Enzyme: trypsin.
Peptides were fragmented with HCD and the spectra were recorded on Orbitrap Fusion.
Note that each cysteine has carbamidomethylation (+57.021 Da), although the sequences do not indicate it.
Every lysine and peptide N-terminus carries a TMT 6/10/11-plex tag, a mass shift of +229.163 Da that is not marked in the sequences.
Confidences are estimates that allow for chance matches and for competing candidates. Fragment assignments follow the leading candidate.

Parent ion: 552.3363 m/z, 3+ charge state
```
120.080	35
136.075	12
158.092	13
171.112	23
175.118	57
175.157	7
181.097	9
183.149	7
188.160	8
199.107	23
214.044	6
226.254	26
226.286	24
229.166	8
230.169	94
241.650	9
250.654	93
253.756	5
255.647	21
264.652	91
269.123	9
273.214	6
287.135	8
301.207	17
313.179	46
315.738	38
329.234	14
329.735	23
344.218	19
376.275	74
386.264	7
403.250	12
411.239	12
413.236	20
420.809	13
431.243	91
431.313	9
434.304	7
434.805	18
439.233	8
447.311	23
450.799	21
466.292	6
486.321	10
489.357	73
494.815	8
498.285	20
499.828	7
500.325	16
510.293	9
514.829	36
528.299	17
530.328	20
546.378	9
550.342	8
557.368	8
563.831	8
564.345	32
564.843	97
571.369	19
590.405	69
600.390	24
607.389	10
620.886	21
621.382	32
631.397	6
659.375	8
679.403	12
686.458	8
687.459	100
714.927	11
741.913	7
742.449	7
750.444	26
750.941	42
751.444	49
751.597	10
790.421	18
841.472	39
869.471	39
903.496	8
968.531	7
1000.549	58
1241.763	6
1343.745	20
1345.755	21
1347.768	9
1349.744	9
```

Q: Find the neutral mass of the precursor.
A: It is 1653.987 Da, since (m/z − 1.00728) × 3 gives that value.

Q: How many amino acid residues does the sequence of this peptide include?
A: Its length is 11 residues.

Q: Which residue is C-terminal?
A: K, that is, lysine.

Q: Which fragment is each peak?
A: 376.275 = y1+ +K | 489.357 = y2+ +L | 590.405 = y3+ +T | 687.459 = y4+ +P | 564.345 = y8++ | 344.218 = b1+ +N | 431.243 = b2+ +S | 528.299 = b3+ +P | 869.471 = b6+ +PPF | 968.531 = b7+ +V | 413.236 = b2-H2O+ | 510.293 = b3-H2O+ | 403.250 = a2+ | 841.472 = a6+ | 439.233 = internal PPPF | 120.080 = F immonium | 230.169 = cleaved tag

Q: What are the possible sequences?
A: NSPPPFVPTLK
Confidence in the match: near certain

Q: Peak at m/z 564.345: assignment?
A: The ion at m/z 564.345 is y8++, corresponding to the last 8 residues (PPFVPTLK), charge 2+.